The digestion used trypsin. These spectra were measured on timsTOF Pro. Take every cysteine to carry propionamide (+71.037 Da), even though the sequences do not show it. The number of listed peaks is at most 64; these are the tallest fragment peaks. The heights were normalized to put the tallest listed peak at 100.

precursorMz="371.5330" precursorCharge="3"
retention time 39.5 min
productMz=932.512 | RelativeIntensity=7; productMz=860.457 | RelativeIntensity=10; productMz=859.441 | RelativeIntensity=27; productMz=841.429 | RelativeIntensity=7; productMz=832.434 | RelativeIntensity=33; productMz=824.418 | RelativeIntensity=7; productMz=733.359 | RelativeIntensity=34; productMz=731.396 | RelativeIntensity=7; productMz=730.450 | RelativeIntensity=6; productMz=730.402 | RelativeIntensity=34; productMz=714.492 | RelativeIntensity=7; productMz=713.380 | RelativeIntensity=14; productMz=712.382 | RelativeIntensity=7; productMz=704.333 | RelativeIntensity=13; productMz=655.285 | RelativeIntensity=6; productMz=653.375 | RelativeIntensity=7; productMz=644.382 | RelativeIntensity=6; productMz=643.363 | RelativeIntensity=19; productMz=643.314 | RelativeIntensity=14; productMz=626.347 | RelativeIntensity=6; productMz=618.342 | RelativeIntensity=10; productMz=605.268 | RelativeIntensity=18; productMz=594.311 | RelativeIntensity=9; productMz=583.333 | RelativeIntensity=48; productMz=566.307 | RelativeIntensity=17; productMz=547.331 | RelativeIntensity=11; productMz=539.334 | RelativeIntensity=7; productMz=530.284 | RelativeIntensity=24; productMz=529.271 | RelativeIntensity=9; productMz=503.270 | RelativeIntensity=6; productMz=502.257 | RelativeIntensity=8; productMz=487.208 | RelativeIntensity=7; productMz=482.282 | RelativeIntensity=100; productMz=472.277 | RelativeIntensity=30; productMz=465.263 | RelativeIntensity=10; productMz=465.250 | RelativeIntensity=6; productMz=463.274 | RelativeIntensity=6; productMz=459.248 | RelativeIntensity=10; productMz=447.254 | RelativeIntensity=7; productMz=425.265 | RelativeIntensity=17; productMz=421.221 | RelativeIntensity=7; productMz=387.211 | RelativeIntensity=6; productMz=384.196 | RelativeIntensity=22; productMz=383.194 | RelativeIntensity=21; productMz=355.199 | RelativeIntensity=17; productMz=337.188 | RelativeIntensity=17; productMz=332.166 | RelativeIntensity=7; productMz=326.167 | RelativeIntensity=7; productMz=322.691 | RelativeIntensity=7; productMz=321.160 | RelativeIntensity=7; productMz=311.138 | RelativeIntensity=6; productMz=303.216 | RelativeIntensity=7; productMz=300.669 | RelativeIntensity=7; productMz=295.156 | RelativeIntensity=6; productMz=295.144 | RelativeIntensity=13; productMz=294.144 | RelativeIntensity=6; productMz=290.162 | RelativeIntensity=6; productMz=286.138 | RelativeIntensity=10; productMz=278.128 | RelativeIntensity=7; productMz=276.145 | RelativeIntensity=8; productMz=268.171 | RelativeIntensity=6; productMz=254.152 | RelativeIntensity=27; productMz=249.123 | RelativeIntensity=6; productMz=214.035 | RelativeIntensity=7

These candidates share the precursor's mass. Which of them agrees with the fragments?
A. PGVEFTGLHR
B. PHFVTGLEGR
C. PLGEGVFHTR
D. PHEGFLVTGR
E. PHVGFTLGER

It is A, PGVEFTGLHR.

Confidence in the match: very strong
Assignments: 425.27 is y3, 482.28 is y4, 583.33 is y5, 730.40 is y6, 859.44 is y7, 254.15 is b3, 383.19 is b4, 295.16 is y2-NH3, 465.26 is y4-NH3, 566.31 is y5-NH3, 712.38 is y6-H2O, 713.38 is y6-NH3, 841.43 is y7-H2O, 421.22 is y7-H2O++, 355.20 is a4